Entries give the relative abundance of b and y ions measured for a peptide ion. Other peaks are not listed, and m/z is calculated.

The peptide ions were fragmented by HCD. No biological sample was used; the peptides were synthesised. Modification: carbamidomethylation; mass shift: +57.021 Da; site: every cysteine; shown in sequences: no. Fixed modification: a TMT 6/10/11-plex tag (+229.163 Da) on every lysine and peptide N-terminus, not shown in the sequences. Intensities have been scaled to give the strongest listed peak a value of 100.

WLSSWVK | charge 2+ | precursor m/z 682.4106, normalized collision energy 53
416.250 : 100 = b1
376.276 : 61 = y1
529.334 : 35 = b2
616.366 : 27 = b3
475.344 : 24 = y2
703.398 : 13 = b4
661.423 : 7 = y3
748.456 : 4 = y4
835.488 : 3 = y5

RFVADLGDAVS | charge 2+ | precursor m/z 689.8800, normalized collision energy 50
409.740 : 100 = b5^2
818.472 : 27 = b5
386.271 : 18 = b1
552.306 : 11 = b8^2
494.793 : 7 = b7^2
703.445 : 7 = b4
1103.605 : 7 = b8
533.340 : 5 = b2
632.408 : 5 = b3
466.282 : 4 = b6^2
988.578 : 4 = b7
106.050 : 3 = y1
205.118 : 3 = y2

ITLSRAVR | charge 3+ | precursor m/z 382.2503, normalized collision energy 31
444.302 : 100 = b2
175.119 : 71 = y1
345.224 : 55 = y3
343.254 : 41 = b1
401.748 : 36 = y7^2
557.386 : 32 = b3
400.763 : 31 = b5^2
485.816 : 30 = b7^2
436.282 : 21 = b6^2
274.187 : 14 = y2
644.418 : 10 = b4
802.489 : 7 = y7
351.224 : 6 = y6^2
294.682 : 5 = y5^2
251.166 : 4 = y4^2
588.358 : 3 = y5
173.116 : 2 = y3^2
501.326 : 2 = y4
701.442 : 2 = y6

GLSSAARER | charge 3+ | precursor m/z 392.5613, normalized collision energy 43
175.119 : 100 = y1
287.192 : 57 = b1
400.276 : 38 = b2
487.308 : 25 = b3
574.340 : 17 = b4
304.162 : 16 = y2
445.246 : 9 = y8^2
388.704 : 8 = y7^2
645.377 : 7 = b5
345.188 : 6 = y6^2

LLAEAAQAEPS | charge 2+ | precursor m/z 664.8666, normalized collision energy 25
203.103 : 100 = y2
1126.631 : 53 = b9
727.455 : 12 = b5
798.492 : 12 = b6
926.551 : 11 = b7
997.588 : 8 = b8
656.418 : 6 = b4
106.050 : 2 = y1
332.145 : 2 = y3
527.375 : 2 = b3

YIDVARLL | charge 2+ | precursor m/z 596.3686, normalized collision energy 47
621.345 : 100 = b3
393.234 : 36 = b1
571.393 : 34 = y5
720.413 : 19 = b4
506.318 : 15 = b2
791.450 : 9 = b5
245.186 : 8 = y2
401.287 : 5 = y3
686.420 : 5 = y6
472.324 : 4 = y4
132.102 : 3 = y1
474.279 : 3 = b6^2
799.504 : 3 = y7

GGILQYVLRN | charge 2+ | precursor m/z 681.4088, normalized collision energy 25
615.382 : 100 = b9^2
698.440 : 15 = b5
457.297 : 13 = b3
570.381 : 10 = b4
861.503 : 10 = b6
960.572 : 8 = b7
287.192 : 7 = b1
289.162 : 7 = y2
905.520 : 7 = y7
664.378 : 6 = y5
344.213 : 4 = b2
402.246 : 4 = y3
792.436 : 4 = y6
1073.656 : 4 = b8
133.061 : 3 = y1
501.314 : 2 = y4